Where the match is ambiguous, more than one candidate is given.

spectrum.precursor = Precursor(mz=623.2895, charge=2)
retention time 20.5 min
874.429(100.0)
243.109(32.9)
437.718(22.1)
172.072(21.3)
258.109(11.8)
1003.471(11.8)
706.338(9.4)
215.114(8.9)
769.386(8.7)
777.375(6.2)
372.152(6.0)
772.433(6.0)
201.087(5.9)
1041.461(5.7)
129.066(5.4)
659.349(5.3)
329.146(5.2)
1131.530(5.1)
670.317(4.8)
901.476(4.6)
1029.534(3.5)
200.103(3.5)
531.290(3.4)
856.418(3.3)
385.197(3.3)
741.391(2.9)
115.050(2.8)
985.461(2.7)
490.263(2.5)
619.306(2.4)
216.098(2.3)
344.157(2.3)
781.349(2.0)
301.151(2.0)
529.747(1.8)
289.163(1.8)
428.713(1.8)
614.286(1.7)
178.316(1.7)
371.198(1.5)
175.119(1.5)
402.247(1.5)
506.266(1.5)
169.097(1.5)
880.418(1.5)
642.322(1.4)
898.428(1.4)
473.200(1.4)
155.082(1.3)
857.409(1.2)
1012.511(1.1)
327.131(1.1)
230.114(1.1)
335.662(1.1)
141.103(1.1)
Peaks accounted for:
490.26: y4
619.31: y5
706.34: y6
777.38: y7
874.43: y8
437.72: y8^2
1003.47: y9
1131.53: y11
115.05: b1
172.07: b2
243.11: b3
372.15: b4
1041.46: b10
856.42: y8-18
857.41: y8-17
428.71: y8-18^2
985.46: y9-18
215.11: a3
344.16: a4
614.29: precursor-18^2
129.07: int(GA)
141.10: int(PA-28)
169.10: int(PA)
201.09: int(AE)
258.11: int(GAE)
670.32: int(PASERE)
Peptide call: (carb)-AGAEPASEREVS [strong, 90%]
Share of listed intensity explained: 79% | Bonds covered: 9 of 11 | Precursor neutral mass: 1244.564 Da

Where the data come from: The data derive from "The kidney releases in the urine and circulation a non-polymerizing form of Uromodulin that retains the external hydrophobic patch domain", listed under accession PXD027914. This one is from Homo sapiens. Conditions of this sample: method: Orbitrap Fusion Lumos, trypsin digest, EThcD. enzyme=trypsin. Ion dissociation was performed by HCD.